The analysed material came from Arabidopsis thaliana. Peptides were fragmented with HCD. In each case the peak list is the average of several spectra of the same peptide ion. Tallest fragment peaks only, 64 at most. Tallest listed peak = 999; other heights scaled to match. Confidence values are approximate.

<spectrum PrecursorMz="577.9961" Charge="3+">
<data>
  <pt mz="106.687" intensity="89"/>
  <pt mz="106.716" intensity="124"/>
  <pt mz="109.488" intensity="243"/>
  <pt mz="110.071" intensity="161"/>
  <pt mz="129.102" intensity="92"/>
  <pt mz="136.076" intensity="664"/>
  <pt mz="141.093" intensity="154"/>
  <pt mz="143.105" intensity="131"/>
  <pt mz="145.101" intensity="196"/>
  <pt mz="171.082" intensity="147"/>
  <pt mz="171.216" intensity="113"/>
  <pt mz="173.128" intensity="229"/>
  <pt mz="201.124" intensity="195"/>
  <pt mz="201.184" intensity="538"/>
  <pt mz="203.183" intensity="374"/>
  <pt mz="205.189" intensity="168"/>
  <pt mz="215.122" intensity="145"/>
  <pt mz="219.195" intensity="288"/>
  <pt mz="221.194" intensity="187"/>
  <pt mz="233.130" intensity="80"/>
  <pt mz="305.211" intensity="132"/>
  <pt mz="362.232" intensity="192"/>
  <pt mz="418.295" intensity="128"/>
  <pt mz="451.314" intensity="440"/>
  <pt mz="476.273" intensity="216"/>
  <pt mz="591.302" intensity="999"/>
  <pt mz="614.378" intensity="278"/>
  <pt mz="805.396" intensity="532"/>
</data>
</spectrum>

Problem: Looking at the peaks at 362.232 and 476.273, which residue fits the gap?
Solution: The observed gap, 114.041, agrees with the residue mass of asparagine (N), 114.043.

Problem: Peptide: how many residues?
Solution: Residues: 10.

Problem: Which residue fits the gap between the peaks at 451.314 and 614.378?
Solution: The interval measures 163.064 and matches tyrosine (Y), residue mass 163.063.

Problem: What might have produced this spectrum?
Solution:
#1 [+304.2054]-GNDVDLSIYK[+304.2054] (99%)

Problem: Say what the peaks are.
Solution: 136.076 Imm-Y, 173.128 int(LS-CO), 201.124 int(LS), 305.211 tag ion, 362.232 b(1), 451.314 y(1), 476.273 b(2), 591.302 b(3), 614.378 y(2), 805.396 b(5)

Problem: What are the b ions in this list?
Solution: b1, b2, b3 and b5.

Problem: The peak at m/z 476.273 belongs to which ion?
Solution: The ion b(2) accounts for m/z 476.273: the first 2 residues (GN), charge 1+.

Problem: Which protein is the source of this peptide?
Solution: Probable phospholipid hydroperoxide glutathione peroxidase 6, mitochondrial (GPX6, O48646), residues 83 to 92.